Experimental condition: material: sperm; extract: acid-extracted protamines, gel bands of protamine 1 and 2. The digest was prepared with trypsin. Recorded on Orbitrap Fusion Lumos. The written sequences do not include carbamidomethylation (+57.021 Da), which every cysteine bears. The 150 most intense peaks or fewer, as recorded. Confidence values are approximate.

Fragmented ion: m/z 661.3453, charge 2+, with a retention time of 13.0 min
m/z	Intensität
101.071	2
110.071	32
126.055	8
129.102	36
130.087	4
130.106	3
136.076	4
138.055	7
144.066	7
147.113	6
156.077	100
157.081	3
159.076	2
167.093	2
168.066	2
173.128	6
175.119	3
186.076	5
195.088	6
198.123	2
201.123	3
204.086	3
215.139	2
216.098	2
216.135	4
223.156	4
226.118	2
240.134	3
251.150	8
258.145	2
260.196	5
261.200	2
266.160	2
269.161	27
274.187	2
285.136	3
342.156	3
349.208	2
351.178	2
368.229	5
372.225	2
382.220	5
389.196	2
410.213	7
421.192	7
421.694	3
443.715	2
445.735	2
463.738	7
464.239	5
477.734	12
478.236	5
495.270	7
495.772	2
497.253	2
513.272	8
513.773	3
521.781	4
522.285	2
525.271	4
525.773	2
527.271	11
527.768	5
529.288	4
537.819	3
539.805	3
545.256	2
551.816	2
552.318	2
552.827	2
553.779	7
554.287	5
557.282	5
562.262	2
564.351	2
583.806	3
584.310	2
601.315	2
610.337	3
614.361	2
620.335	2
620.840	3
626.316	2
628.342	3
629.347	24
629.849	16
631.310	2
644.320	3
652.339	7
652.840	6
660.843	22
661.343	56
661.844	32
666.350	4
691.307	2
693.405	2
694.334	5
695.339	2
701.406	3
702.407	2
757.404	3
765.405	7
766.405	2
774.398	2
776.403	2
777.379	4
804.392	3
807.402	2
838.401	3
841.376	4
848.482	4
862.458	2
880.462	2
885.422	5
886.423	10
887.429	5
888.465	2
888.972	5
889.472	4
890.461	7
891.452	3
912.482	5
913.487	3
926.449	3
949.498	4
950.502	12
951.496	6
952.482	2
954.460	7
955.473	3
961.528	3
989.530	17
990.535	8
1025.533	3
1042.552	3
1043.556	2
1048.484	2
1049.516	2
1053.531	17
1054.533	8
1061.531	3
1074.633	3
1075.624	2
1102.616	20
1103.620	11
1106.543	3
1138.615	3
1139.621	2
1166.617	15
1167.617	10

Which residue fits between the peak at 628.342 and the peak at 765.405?
Gap of 137.063 observed, consistent with residue mass 137.059 for histidine (H).

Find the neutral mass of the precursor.
From (m/z − 1.00728) × 2 we get 1320.676 Da.

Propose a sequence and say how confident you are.
SKGHFHM[Oxidation]IVIH
Posterior probability: 99%

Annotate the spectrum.
156.08 -> y1 | 661.34 -> precursor(2+) | 661.84 -> precursor(2+) M+1 | 110.07 -> immonium H | 269.16 -> y2 | 629.35 -> precursor-CH4SO(2+) | 1102.62 -> b10-CH4SO | 989.53 -> b9-CH4SO | 1053.53 -> b9 | 629.85 -> precursor-CH4SO(2+) M+1 | 1166.62 -> b10 | 477.73 -> b8(2+) | 527.27 -> b9(2+) | 1103.62 -> b10-CH4SO M+1 | 1167.62 -> b10 M+1 | 251.15 -> y2-H2O | 1054.53 -> b9 M+1 | 990.54 -> b9-CH4SO M+1 | 553.78 -> y9(2+) | 890.46 -> b8-CH4SO | 652.34 -> precursor-H2O(2+) | 410.21 -> b4 | 765.41 -> y6 | 954.46 -> b8 | 421.19 -> b7(2+) | 652.84 -> precursor-H2O(2+) M+1 | 195.09 -> internal-GH | 368.23 -> y3 | 694.33 -> b6 | 557.28 -> b5 | 478.24 -> b8(2+) M+1 | 527.77 -> b9(2+) M+1 | 912.48 -> y7 | 382.22 -> a4 | 666.35 -> a6 | 777.38 -> b7-CH4SO | 848.48 -> y7-CH4SO | 525.27 -> y8(2+) | 216.14 -> b2 | 529.29 -> a5 | 521.78 -> y9-CH4SO(2+) | 841.38 -> b7 | 583.81 -> b10(2+) | 157.08 -> y1 M+1 | 701.41 -> y6-CH4SO | 421.69 -> b7(2+) M+1 | 342.16 -> internal-GHF | 1042.55 -> y9-CH4SO | 1138.62 -> a10 | 1106.54 -> y9 | 913.49 -> y7 M+1 | 628.34 -> y5 | 285.14 -> internal-HF | 1025.53 -> a9 | 167.09 -> internal-GH-CO | 766.41 -> y6 M+1 | 522.29 -> y9-CH4SO(2+) M+1 | 497.25 -> internal-HM[Oxidation]IV | 1139.62 -> a10 M+1 | 545.26 -> internal-FHM[Oxidation]I | 1043.56 -> y9-CH4SO M+1 | 695.34 -> b6 M+1 | 525.77 -> y8(2+) M+1 | 702.41 -> y6-CH4SO M+1 | 584.31 -> b10(2+) M+1 | 564.35 -> y5-CH4SO | 198.12 -> b2-H2O

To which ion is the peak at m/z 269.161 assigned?
The m/z 269.161 peak is y2, meaning the last 2 residues (IH), charge 1+.

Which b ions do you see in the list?
b2, b4, b5, b6, b7, b8, b9 and b10.

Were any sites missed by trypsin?
Yes, 1: after K2.